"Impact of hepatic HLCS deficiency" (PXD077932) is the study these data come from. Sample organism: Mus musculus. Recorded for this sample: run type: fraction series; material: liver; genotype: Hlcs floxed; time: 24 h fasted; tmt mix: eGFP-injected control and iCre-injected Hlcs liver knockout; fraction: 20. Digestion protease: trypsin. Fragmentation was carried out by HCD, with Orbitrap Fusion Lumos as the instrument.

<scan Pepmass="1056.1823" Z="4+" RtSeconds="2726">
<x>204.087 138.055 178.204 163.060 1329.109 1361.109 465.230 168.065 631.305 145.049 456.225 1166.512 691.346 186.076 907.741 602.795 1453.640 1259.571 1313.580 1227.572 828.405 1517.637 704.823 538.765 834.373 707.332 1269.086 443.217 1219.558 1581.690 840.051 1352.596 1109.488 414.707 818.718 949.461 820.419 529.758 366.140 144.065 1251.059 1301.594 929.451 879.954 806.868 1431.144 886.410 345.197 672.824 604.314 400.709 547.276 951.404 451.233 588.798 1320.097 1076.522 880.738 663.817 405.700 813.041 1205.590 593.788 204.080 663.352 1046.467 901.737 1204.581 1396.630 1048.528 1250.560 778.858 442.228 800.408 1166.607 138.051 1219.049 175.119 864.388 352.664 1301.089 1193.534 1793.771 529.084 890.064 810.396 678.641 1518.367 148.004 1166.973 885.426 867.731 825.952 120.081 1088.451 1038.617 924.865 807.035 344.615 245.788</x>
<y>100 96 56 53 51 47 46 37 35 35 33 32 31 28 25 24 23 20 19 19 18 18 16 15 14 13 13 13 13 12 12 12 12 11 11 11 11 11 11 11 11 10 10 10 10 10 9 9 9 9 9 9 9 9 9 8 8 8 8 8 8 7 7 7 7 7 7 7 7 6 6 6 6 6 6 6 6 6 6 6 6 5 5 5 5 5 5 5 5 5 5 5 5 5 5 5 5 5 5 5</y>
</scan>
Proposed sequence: [TMT6plex]-DTTGSHTFQGM[Oxidation]FGC[Carbamidomethyl]EITNN[Glycan:HexNAc2Hex8]R as its M+1 isotope, very likely
PTMs: a TMT 6/10/11-plex tag on the N-terminus, oxidation on M11, carbamidomethylation on C14 and an N-glycan of composition HexNAc2Hex8 on N19 | Elemental formula: C165[13C]4H267N32[15N]O87S2 | Calculated mass: 4219.7029 Da | Protein match: Zinc-alpha-2-glycoprotein (Azgp1, Q64726) | Protein positions: 105-124 | Order not shown by the fragments: T2-G4, F12-G13, C14-E15, I16-N19
Peak labels: imm. F = 120.081, ox HexNAc fragment = 138.055, ox HexNAc fragment = 144.065, ox HexNAc-2H2O = 168.065, y1 = 175.119, ox HexNAc-H2O = 186.076, ox HexNAc = 204.087, b1 = 345.197, ox HexHexNAc = 366.140, b6-H2O++ = 405.700, b6++ = 414.707, b7-H2O++ = 456.225, b7++ = 465.230, b8-H2O++ = 529.758, b8++ = 538.765, b9-H2O++ = 593.788, b9++ = 602.795, b4 = 604.314, b10++ = 631.305, a5 = 663.352, b5 = 691.346, b11++ = 704.823, a6 = 800.408, b13++ = 806.868, b6-H2O = 810.396, b6 = 828.405, Y0+++ = 840.051, Y1+++ = 907.741, b7 = 929.451, b15++ = 951.404, a8 = 1048.528, b8 = 1076.522, y10-CH4SO = 1193.534, b9 = 1204.581, b9 isotope = 1205.590, y11-CH4SO = 1250.560, Y0++ = 1259.571, Y1++ = 1361.109